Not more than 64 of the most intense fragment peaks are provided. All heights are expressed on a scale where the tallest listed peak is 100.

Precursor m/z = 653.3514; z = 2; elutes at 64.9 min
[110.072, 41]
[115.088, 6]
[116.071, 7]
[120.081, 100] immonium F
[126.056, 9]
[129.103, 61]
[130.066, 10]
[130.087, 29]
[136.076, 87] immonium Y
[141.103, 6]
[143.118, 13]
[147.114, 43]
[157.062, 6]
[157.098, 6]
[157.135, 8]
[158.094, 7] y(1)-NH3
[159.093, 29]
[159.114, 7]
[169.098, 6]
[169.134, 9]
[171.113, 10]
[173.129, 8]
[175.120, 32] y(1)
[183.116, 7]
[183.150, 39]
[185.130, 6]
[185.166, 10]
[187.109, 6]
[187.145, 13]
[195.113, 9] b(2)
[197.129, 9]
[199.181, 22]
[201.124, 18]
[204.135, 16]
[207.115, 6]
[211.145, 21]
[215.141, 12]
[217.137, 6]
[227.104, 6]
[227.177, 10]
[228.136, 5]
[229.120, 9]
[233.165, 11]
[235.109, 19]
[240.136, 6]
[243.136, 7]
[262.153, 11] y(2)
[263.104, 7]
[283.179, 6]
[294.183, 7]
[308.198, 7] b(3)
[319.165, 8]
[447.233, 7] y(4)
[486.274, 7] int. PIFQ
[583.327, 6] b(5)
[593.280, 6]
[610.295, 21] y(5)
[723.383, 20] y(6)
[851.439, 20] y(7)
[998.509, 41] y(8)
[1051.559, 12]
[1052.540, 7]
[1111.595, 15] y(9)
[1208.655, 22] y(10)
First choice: PPIFQIYGQSR
Confidence: high, 99%
PTMs: none
Formula: C61H92N16O16
Bond coverage: 9 of 10
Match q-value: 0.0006
Termini: one end was not made by the enzyme
Order taken from the database: G8-Q9

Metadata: Digestion enzyme: trypsin. Tandem mass spectra were obtained by HCD.